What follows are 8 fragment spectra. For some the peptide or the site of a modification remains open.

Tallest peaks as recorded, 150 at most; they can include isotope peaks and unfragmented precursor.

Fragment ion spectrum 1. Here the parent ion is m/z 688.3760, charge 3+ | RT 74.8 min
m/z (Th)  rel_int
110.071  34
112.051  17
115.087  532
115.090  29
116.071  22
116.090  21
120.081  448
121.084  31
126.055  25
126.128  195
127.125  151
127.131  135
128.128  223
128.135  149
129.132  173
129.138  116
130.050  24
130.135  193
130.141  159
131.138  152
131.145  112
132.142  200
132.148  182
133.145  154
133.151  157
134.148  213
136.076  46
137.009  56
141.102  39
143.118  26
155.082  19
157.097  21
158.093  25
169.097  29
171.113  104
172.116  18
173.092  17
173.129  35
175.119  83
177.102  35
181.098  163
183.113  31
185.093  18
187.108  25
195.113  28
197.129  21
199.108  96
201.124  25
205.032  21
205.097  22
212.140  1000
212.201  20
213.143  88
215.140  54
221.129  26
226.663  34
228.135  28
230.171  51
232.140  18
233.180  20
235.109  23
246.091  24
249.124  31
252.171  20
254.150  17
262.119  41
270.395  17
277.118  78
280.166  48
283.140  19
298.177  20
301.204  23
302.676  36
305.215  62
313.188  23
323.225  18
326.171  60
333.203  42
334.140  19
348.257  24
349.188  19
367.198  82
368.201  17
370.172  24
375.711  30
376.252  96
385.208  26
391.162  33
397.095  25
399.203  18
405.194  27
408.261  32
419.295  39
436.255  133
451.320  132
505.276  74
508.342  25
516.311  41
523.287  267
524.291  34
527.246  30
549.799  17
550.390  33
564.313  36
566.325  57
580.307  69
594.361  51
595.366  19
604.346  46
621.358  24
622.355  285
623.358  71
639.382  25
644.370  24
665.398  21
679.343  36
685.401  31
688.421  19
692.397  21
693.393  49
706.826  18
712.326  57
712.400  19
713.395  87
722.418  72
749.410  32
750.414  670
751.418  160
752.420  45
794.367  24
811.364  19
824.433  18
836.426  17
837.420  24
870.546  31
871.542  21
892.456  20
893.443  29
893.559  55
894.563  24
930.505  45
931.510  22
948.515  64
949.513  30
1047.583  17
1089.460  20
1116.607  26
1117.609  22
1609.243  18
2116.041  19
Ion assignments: no assignments
Best match: no reliable match

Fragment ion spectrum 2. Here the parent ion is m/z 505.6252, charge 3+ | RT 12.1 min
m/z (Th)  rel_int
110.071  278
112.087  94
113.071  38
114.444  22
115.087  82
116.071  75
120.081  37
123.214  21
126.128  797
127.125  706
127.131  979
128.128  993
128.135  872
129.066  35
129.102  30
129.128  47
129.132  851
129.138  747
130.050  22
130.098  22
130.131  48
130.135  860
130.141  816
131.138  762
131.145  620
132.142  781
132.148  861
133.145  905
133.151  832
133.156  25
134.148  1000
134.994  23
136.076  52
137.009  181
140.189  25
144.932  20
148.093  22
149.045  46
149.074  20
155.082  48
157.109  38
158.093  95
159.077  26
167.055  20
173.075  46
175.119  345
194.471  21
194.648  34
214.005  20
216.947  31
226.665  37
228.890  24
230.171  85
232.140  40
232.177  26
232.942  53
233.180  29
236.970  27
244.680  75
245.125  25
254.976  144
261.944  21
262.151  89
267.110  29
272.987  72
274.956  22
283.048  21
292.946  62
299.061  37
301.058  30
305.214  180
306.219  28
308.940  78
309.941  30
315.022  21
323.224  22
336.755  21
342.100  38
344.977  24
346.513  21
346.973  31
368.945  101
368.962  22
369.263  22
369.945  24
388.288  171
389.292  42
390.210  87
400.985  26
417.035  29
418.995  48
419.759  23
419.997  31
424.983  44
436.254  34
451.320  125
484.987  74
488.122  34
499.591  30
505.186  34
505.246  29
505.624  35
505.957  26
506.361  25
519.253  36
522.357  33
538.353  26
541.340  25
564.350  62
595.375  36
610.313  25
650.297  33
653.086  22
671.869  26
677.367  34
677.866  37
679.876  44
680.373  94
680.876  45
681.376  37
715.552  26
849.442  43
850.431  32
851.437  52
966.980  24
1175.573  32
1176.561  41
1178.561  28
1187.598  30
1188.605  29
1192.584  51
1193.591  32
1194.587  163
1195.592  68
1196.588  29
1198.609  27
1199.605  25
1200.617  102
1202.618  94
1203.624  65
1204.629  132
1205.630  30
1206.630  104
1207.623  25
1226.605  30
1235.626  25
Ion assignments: 134.148 -> tag reporter, 128.128 -> tag reporter, 127.131 -> tag reporter, 133.145 -> tag reporter, 128.135 -> tag reporter, 132.148 -> tag reporter, 130.135 -> tag reporter, 129.132 -> tag reporter, 133.151 -> tag reporter, 130.141 -> tag reporter, 126.128 -> tag reporter, 132.142 -> tag reporter, 131.138 -> tag reporter, 129.138 -> tag reporter, 127.125 -> tag reporter, 131.145 -> tag reporter, 175.119 -> y1, 305.214 -> intact tag, 158.093 -> y1-NH3, 112.087 -> immonium R-NH3, 262.151 -> y2, 390.210 -> y3, 130.131 -> tag reporter, 129.128 -> tag reporter, 157.109 -> y1-H2O, 519.253 -> y4, 505.624 -> parent(3+), 650.297 -> y5, 306.219 -> intact tag isotope, 505.957 -> parent(3+) isotope, 245.125 -> y2-NH3, 133.156 -> tag reporter, 369.263 -> b1(2+)
Best match: (+304.21)-K(+304.21)QMEQSR, 0.90

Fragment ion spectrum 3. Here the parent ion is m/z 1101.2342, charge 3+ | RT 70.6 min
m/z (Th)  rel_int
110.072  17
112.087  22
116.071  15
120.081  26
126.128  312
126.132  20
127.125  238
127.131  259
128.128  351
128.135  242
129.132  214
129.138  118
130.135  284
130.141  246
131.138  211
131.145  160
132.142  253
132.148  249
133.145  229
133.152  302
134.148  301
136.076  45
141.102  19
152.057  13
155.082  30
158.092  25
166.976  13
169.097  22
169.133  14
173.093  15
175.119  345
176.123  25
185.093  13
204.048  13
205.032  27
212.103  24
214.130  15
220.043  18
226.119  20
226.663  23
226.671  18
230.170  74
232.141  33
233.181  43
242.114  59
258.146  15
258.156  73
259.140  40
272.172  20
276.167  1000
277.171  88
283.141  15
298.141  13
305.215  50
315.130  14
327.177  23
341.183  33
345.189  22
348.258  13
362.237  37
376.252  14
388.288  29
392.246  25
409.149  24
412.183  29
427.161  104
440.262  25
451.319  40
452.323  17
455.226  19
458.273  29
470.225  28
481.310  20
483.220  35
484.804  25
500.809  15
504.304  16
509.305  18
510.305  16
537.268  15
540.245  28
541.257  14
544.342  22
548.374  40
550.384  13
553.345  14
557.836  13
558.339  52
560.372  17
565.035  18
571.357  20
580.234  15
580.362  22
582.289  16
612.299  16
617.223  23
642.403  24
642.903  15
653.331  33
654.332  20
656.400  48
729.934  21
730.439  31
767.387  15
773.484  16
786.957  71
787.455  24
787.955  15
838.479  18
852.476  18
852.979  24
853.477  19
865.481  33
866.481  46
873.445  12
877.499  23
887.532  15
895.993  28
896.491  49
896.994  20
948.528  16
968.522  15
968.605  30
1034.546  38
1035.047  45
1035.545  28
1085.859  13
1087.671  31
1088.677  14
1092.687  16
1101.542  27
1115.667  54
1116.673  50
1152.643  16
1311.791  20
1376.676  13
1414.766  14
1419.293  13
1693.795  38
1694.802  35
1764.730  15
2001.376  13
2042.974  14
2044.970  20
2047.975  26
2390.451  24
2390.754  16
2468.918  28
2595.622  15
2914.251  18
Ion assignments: no assignments
Best match: none found

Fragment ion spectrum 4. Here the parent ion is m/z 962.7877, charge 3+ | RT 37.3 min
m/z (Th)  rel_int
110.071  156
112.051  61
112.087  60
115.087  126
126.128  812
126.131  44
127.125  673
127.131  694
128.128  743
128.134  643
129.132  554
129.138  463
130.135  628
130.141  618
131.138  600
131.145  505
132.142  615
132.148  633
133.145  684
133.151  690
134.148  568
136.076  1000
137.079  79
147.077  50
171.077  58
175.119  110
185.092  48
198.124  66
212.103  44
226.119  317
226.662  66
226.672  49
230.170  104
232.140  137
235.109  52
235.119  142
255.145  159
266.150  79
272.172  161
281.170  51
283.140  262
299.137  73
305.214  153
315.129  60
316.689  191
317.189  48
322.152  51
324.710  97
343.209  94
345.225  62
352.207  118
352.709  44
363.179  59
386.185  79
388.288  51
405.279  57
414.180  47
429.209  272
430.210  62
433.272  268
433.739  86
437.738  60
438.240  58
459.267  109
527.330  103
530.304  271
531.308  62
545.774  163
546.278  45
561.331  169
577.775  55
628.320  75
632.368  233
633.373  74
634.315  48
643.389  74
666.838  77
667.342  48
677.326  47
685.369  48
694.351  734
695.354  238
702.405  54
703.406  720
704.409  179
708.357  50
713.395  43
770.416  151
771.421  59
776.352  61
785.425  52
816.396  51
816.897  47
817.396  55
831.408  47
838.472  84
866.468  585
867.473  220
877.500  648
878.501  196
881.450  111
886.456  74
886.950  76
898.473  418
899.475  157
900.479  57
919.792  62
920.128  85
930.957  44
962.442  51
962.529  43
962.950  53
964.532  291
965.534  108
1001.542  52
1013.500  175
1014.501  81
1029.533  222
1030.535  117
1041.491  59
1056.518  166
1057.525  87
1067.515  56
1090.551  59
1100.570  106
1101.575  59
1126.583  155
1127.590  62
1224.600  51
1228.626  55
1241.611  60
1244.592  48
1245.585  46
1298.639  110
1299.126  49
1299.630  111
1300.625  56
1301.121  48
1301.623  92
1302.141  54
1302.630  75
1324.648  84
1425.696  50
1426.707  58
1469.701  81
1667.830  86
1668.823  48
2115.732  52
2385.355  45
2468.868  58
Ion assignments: no assignments
Best match: no peptide assigned

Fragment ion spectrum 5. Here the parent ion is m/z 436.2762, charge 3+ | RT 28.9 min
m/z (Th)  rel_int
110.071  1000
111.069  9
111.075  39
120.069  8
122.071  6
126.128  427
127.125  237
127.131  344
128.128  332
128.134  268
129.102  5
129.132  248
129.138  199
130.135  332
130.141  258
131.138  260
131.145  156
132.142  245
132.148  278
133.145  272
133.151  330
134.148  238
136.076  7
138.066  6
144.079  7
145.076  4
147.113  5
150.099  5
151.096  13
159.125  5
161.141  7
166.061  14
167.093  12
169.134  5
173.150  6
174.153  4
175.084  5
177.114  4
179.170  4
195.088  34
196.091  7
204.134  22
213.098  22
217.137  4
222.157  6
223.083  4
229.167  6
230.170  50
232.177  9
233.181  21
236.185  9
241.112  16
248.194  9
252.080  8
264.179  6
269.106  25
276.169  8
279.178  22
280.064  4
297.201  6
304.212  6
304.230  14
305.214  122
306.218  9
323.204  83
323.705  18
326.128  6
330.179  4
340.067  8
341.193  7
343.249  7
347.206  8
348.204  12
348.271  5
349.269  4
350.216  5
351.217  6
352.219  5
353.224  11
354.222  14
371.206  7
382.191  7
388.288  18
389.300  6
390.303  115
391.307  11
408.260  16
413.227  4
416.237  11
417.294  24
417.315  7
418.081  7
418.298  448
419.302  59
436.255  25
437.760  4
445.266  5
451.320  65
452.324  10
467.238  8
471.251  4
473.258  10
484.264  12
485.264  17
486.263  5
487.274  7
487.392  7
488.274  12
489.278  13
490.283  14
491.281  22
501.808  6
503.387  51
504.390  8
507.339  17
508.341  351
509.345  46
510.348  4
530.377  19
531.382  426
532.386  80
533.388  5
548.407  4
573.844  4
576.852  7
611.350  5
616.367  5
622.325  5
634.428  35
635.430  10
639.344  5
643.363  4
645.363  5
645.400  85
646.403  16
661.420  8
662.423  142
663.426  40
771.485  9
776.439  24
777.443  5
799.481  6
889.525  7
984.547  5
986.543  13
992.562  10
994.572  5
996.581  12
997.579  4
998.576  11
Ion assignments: no assignments
Best match: unknown

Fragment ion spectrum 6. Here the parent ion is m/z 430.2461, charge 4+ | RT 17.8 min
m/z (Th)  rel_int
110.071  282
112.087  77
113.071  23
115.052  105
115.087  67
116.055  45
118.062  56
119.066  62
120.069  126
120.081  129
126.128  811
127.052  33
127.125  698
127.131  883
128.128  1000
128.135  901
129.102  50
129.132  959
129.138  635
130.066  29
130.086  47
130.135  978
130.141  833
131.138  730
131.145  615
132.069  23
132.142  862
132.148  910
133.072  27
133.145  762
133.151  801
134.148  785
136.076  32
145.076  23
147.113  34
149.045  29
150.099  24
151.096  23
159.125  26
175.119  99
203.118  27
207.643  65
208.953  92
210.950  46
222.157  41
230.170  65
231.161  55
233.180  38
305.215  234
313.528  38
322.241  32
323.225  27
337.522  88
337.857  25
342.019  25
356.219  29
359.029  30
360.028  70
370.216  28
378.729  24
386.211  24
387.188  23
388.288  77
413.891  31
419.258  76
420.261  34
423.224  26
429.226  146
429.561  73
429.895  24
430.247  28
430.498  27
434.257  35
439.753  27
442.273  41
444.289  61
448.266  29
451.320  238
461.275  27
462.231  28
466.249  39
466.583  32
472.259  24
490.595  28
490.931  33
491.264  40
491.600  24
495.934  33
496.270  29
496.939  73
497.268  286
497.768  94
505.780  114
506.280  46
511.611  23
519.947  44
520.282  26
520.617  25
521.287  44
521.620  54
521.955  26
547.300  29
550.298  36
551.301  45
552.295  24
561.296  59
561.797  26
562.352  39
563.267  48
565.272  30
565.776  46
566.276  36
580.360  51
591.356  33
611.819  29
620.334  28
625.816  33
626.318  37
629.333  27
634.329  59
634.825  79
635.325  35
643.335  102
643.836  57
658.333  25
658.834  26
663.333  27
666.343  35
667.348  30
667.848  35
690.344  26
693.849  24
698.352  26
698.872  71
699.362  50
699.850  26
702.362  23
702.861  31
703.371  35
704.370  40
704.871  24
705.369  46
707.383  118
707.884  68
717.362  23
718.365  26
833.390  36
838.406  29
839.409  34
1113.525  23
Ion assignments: 128.128 -> tag reporter, 130.135 -> tag reporter, 129.132 -> tag reporter, 132.148 -> tag reporter, 128.135 -> tag reporter, 127.131 -> tag reporter, 132.142 -> tag reporter, 130.141 -> tag reporter, 126.128 -> tag reporter, 133.151 -> tag reporter, 134.148 -> tag reporter, 133.145 -> tag reporter, 131.138 -> tag reporter, 127.125 -> tag reporter, 129.138 -> tag reporter, 131.145 -> tag reporter, 497.268 -> b5-NH3(2+), 451.320 -> y1, 305.215 -> intact tag, 120.081 -> immonium F, 505.780 -> b5(2+), 497.768 -> b5-NH3(2+) isotope, 337.522 -> b5(3+), 112.087 -> immonium R-NH3, 561.296 -> b6-NH3(2+), 634.329 -> b7(2+), 231.161 -> b1(2+), 580.360 -> y2, 506.280 -> b5(2+) isotope, 562.352 -> y2-H2O, 626.318 -> b7-NH3(2+) isotope, 591.356 -> b2-NH3, 625.816 -> b7-NH3(2+), 448.266 -> b4(2+), 620.334 -> y7-H2O(2+), 370.216 -> b3(2+), 430.247 -> parent(4+), 430.498 -> parent(4+) isotope, 439.753 -> b4-NH3(2+), 629.333 -> y7(2+), 423.224 -> b7(3+), 561.797 -> b6-NH3(2+) isotope, 337.857 -> b5(3+) isotope
Best match: (+304.21)-RFMRDQEK(+304.21), 0.90

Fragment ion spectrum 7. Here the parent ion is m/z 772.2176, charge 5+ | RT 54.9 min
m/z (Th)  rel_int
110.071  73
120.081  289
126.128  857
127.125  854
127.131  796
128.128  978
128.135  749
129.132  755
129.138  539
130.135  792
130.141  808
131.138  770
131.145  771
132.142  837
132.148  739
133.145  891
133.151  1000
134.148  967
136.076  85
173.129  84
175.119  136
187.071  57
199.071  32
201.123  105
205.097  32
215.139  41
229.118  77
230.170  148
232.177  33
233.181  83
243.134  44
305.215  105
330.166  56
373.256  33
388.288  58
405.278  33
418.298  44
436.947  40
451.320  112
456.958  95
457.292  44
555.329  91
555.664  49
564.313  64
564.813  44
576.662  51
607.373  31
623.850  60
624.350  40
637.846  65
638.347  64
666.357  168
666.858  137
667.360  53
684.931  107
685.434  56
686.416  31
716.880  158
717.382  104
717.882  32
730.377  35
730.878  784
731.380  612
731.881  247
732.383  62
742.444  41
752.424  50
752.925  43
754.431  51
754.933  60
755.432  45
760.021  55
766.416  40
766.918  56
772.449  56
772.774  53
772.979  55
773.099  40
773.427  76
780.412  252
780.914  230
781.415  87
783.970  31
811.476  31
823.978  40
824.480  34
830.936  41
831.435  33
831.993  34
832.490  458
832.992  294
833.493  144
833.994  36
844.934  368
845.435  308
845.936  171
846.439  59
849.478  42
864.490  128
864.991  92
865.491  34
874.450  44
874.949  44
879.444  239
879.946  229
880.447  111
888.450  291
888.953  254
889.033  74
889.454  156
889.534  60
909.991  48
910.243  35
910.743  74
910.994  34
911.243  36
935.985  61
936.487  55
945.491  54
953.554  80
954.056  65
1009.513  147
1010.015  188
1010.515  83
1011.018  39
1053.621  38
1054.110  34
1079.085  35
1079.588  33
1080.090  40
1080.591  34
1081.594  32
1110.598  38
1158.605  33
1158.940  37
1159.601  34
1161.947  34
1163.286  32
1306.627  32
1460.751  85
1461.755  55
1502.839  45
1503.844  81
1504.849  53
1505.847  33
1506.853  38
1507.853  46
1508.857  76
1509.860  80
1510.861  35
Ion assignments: no assignments
Best match: unassigned

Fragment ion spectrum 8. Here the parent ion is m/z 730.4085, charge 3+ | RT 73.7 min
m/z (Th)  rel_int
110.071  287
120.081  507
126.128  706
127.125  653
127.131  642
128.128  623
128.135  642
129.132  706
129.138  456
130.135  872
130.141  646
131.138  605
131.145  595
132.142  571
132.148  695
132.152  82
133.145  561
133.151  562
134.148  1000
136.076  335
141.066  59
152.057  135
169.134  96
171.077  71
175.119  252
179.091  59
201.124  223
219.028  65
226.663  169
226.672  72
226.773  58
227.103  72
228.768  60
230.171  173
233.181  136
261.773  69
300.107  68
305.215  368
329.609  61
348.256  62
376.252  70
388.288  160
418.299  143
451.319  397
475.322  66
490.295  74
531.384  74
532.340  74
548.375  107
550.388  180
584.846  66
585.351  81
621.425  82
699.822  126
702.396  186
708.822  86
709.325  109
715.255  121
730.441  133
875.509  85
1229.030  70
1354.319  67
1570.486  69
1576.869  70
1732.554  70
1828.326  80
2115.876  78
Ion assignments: no assignments
Best match: unidentified

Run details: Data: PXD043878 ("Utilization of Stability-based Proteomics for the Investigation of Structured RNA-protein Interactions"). Material from Homo sapiens was analysed. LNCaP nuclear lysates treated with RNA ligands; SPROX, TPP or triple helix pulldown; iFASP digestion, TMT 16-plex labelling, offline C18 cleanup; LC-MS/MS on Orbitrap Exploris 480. Experimental condition: strain: LNCaP; material: nuclear lysate. The peptides come from proteins digested with trypsin. Instrument used: Orbitrap Exploris 480. Fragmentation used: HCD.